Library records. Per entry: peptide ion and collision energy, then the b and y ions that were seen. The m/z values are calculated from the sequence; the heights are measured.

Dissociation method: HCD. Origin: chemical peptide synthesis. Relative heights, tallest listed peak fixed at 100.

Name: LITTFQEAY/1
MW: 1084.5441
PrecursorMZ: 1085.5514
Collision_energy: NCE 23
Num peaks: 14
182.0812 3 y1
227.1754 4 b2
253.1183 2 y2
328.2231 5 b3
382.1609 3 y3
429.2708 7 b4
510.2195 38 y4
576.3392 21 b5
657.2878 22 y5
704.3978 44 b6
758.3356 14 y6
833.4404 87 b7
859.3832 29 y7
904.4775 100 b8

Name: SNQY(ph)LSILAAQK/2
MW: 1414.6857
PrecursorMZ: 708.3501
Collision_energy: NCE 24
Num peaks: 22
147.1128 16 y1
202.0822 16 b2
275.1714 18 y2
330.1408 17 b3
346.2085 34 y3
417.2456 50 y4
530.3297 60 y5
543.7834 2 y9++
573.1705 36 b4
607.8127 100 y10++
643.4138 23 y6
664.8341 11 y11++
686.2545 21 b5
730.4457 58 y7
773.2866 8 b6
843.5298 54 y8
886.3706 13 b7
999.4547 12 b8
1070.4918 11 b9
1086.5594 54 y9
1141.5289 4 b10
1214.6180 10 y10

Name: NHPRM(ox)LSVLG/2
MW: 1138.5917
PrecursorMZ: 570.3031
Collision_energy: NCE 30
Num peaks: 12
189.1234 33 y2
252.1091 100 b2
326.6528 4 b5++
383.1949 10 b6++
426.7109 56 b7++
444.7522 5 y8++
476.2451 91 b8++
513.2817 10 y9++
532.7871 47 b9++
852.4145 13 b7
888.4971 93 y8
951.4829 42 b8

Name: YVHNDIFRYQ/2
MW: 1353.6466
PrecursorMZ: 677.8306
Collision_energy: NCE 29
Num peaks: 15
147.0764 35 y1
263.1390 4 b2
400.1979 17 b3
466.2408 4 y3
514.2408 2 b4
523.2643 5 b8++
546.7647 100 y8++
596.2989 8 y9++
613.3093 8 y4
629.2678 5 b5
726.3933 10 y5
742.3519 2 b6
841.4203 12 y6
955.4632 32 y7
1092.5221 13 y8

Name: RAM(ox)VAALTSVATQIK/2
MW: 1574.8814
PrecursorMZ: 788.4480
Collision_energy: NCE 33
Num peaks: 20
147.1128 100 y1
260.1969 71 y2
365.2074 29 b7++
388.2554 14 y3
415.7313 21 b8++
489.3031 36 y4
508.7815 14 b10++
544.3000 36 b11++
560.3402 21 y5
594.8239 29 b12++
616.3235 36 b6
729.4076 43 b7
746.4407 14 y7
830.4553 21 b8
917.4873 64 b9
1016.5557 57 b10
1087.5929 50 b11
1102.6466 14 y11
1188.6405 21 b12
1316.6991 43 b13

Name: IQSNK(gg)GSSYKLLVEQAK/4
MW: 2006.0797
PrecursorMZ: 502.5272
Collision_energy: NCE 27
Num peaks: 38
147.1128 12 y1
218.1499 6 y2
242.1499 33 b2
287.6634 3 y5++
329.1819 9 b3
343.1850 12 b5++
344.2054 2 y6++
346.2085 6 y3
371.6957 3 b6++
400.7475 5 y7++
415.2118 2 b7++
440.9017 2 b11+++
443.2249 6 b4
464.7949 9 y8++
475.2511 26 y4
522.2946 9 y13+++
546.3266 5 y9++
560.3090 8 y14+++
574.3195 48 y5
589.3196 47 y15+++
589.8426 26 y10++
597.3196 4 b15+++
604.3069 5 b10++
620.9987 9 b16+++
632.0058 31 y16+++
633.3586 41 y11++
660.8489 9 b11++
661.8694 100 y12++
685.3628 2 b5
687.4036 34 y6
717.3910 5 b12++
782.9383 10 y13++
800.4876 27 y7
829.4163 2 b7
839.9598 3 y14++
883.4758 3 y15++
928.5826 3 y8
1079.5116 2 b9

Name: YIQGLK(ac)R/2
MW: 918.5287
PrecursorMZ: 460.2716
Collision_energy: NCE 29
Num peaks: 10
175.1190 13 y1
277.1547 17 b2
322.1979 5 y5++
345.2245 13 y2
378.7400 3 y6++
405.2133 3 b3
458.3085 6 y3
515.3300 68 y4
643.3886 100 y5
756.4727 7 y6

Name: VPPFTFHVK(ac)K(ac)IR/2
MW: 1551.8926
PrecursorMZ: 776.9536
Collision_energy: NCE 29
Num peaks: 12
175.1190 2 y1
197.1284 7 b2
556.8324 2 y8++
628.4141 2 y4
630.3666 2 y9++
678.8929 19 y10++
727.4194 100 y11++
864.5414 7 y6
1011.6098 5 y7
1112.6575 4 y8
1259.7260 3 y9
1356.7787 30 y10

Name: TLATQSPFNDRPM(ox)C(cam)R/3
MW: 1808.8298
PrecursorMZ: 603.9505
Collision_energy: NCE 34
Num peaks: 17
175.1190 17 y1
215.1390 100 b2
286.1761 17 b3
335.1496 4 y2
368.1731 17 y5++
387.2238 4 b4
482.7080 2 y7++
556.2422 4 y8++
579.2378 13 y4
604.7686 43 y9++
648.2846 57 y10++
712.3139 24 y11++
735.3389 9 y5
762.8378 43 y12++
798.3563 100 y13++
854.8983 4 y14++
960.4785 7 b9

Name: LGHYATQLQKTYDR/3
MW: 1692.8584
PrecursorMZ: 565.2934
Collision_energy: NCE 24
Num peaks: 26
171.1128 2 b2
175.1190 21 y1
308.1717 40 b3
341.6796 6 y5++
386.1928 6 b7++
442.7349 4 b8++
453.2092 4 y3
462.2509 6 y7++
471.2350 13 b4
506.7642 2 b9++
526.2802 4 y8++
542.2722 9 b5
554.2569 40 y4
576.8040 15 y9++
612.3226 47 y10++
621.3355 2 b11++
643.3198 2 b6
682.3519 28 y5
693.8542 100 y11++
760.3806 15 b13++
762.3837 15 y12++
771.3784 17 b7
790.8944 11 y13++
810.4105 17 y6
884.4625 11 b8
1012.5211 4 b9

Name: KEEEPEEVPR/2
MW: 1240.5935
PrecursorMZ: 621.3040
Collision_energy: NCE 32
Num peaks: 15
175.1190 10 y1
258.1448 9 b2
272.1717 17 y2
363.6927 7 y6++
371.2401 12 y3
387.1874 7 b3
500.2827 8 y4
516.2300 12 b4
613.2828 14 b5
629.3253 4 y5
726.3781 100 y6
855.4207 21 y7
970.4364 5 b8
984.4633 50 y8
1113.5059 48 y9

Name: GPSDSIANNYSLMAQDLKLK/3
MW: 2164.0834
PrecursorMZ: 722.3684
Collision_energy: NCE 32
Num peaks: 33
147.1128 35 y1
155.0815 71 b2
242.1135 35 b3
260.1969 35 y2
357.1405 41 b4
388.2918 29 y3
408.2529 18 y7++
444.1725 12 b5
473.7731 18 y8++
501.3759 41 y4
557.2566 18 b6
573.8312 12 y10++
616.4028 29 y5
628.2937 12 b7
655.3629 12 y11++
712.3843 12 y12++
742.3366 12 b8
744.4614 47 y6
769.4058 29 y13++
804.9243 41 y14++
815.4985 100 y7
856.3795 18 b9
861.4664 12 y15++
904.9824 24 y16++
946.5390 94 y8
962.4958 29 y17++
1006.0119 24 y18++
1059.6230 41 y9
1106.4749 12 b11
1146.6552 88 y10
1309.7184 18 y11
1423.7614 6 y12
1537.8043 12 y13

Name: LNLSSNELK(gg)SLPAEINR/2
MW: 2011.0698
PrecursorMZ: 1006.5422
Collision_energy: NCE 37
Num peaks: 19
175.1190 17 y1
228.1343 57 b2
289.1619 9 y2
341.2183 9 b3
402.2459 18 y3
531.2885 5 y4
602.3256 6 y5
657.3566 1 b11++
699.3784 100 y6
758.3679 5 b7
812.4625 21 y7
871.4520 1 b8
899.4945 64 y8
1141.6324 29 y9
1254.7164 17 y10
1383.7590 8 y11
1497.8020 5 y12
1584.8340 7 y13
1671.8661 7 y14

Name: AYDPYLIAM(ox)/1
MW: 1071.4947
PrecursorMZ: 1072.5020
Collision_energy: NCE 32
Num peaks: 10
166.0532 39 y1
235.1077 11 b2
237.0903 81 y2
350.1347 43 b3
350.1744 19 y3
447.1874 39 b4
610.2507 49 b5
723.3348 100 b6
836.4189 20 b7
907.4560 4 b8